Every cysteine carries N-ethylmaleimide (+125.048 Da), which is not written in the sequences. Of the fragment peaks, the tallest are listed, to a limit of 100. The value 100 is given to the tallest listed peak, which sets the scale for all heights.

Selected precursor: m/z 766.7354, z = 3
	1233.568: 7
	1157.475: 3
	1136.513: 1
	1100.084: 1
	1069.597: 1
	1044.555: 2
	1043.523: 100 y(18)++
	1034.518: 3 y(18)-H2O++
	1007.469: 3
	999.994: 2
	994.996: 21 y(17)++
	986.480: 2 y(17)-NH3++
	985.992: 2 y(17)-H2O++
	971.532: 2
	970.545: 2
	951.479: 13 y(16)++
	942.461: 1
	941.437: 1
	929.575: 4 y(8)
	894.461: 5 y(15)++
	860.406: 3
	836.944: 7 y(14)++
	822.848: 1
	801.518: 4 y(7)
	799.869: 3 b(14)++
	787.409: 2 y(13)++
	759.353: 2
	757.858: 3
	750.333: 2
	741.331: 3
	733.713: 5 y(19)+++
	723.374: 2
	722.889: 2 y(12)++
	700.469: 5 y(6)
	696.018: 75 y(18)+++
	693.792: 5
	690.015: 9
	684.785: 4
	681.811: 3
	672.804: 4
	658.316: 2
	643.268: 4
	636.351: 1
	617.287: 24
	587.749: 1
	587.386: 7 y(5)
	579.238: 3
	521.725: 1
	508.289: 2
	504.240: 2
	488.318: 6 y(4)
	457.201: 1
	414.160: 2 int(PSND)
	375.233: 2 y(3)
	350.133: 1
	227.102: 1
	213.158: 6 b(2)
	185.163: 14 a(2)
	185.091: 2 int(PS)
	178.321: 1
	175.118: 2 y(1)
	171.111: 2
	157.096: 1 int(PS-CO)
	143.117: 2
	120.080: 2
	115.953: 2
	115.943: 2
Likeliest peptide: VLPSNDVERDEDQTLVLSLR
Probability: 99%
Modified residues: none | Elemental formula: C97H164N28O36 | Theoretical neutral mass: 2297.1863 Da | Mass error: -0.8 ppm | Matched intensity: 71% | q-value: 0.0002 | Precursor neutral mass: 2297.184 Da | Order taken from the database: R9-D12, S18-L19

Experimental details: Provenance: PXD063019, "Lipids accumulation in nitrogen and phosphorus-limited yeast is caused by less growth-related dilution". Species listed for the study: Yarrowia lipolytica and Rhodotorula toruloides. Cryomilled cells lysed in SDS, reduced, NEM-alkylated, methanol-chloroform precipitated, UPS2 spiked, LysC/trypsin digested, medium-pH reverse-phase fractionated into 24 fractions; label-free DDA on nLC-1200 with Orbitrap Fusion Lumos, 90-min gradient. Enzyme: trypsin. Fragmented by HCD.